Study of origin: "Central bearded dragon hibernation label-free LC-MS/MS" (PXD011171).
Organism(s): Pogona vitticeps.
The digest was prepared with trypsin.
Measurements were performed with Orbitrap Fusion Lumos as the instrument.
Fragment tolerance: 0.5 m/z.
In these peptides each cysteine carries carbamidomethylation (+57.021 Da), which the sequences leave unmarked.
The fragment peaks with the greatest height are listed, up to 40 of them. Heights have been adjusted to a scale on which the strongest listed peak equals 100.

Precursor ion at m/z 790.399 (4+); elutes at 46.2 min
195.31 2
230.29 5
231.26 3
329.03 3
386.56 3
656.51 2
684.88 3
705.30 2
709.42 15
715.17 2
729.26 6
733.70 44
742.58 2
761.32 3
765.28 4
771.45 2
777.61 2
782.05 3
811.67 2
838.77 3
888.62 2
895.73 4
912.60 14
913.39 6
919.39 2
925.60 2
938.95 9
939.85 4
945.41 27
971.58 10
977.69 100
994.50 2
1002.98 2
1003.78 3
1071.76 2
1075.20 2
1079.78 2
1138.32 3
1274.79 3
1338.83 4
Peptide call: TQPPPIRNLHQSNFSLSGAQVDDNNPRR
Assignment confidence: 0.90
Modified residues: none
Calculated mass: 3157.5766 Da
Matched intensity: 30%
Backbone bonds with an ion: 7 of 27
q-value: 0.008
Protein: Dihydropyrimidinase-related protein 1 isoform X1 (CRMP1, A0ABM5GHC8)
Protein's organism: Pogona vitticeps
Precursor neutral mass: 3157.567 Da
Fragment ions:
y6	771.45
y15²⁺	838.77
y16²⁺ +N	895.73
y17²⁺ +S	938.95
y18²⁺ +Q	1002.98
y24³⁺	912.60
b2 +TQ	230.29
b13²⁺	742.58
b13-H2O²⁺	733.70
y26-H2O³⁺ or y26-NH3³⁺	971.58